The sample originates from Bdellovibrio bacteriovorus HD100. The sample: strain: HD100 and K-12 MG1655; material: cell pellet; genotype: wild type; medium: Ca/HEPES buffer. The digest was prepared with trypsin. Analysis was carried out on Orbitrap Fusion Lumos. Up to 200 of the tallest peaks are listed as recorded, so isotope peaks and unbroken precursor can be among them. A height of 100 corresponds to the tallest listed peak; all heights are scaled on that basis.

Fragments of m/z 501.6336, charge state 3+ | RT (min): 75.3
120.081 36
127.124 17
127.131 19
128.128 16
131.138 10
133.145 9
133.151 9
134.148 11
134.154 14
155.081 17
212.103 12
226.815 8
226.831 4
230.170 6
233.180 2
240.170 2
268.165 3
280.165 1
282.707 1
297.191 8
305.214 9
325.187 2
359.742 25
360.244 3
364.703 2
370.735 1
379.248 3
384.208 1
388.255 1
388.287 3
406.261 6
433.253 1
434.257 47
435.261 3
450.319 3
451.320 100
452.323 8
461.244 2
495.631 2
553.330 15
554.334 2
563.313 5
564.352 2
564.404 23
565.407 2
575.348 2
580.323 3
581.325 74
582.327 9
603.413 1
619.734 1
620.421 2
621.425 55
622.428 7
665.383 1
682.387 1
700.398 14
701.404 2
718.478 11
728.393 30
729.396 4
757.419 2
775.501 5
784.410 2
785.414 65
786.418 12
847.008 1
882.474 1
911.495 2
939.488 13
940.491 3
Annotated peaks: 120.081 -> F immonium | 127.124 -> reporter ion | 127.131 -> reporter ion | 128.128 -> reporter ion | 131.138 -> reporter ion | 133.145 -> reporter ion | 133.151 -> reporter ion | 134.148 -> reporter ion | 134.154 -> reporter ion | 155.081 -> int GP | 212.103 -> int GPG | 268.165 -> int PGL | 282.707 -> y2²⁺ | 305.214 -> cleaved tag | 325.187 -> int GPGL | 359.742 -> y4²⁺ | 360.244 -> y4²⁺ isotope | 388.255 -> y5²⁺ | 406.261 -> a1 | 434.257 -> b1 | 435.261 -> b1 isotope | 451.320 -> y1 | 452.323 -> y1 isotope | 495.631 -> parent-H2O³⁺ | 553.330 -> a2 | 554.334 -> a2 isotope | 563.313 -> b2-H2O | 564.404 -> y2 | 565.407 -> y2 isotope | 581.325 -> b2 | 582.327 -> b2 isotope | 603.413 -> y3-H2O | 621.425 -> y3 | 622.428 -> y3 isotope | 700.398 -> a3 | 701.404 -> a3 isotope | 718.478 -> y4 | 728.393 -> b3 | 729.396 -> b3 isotope | 757.419 -> a4 | 775.501 -> y5 | 785.414 -> b4 | 786.418 -> b4 isotope | 882.474 -> b5 | 911.495 -> a6 | 939.488 -> b6 | 940.491 -> b6 isotope
Call: (tmtpro)-EFFGPGLK(tmtpro)
Conf.: 0.99
Competing matches: n/a
PTMs: a TMTpro tag on the N-terminus and a TMTpro tag on K8
Elemental formula: C60[13C]14H113N11[15N]4O17
Calculated monoisotopic mass: 1501.8790 Da
Precursor mass error: -0.0 ppm
Intensity explained: 92%
Cleavages seen: 7 of 7
Organism: Bdellovibrio bacteriovorus
Precursor neutral mass: 1501.879 Da
Order not fixed by the main ion series: none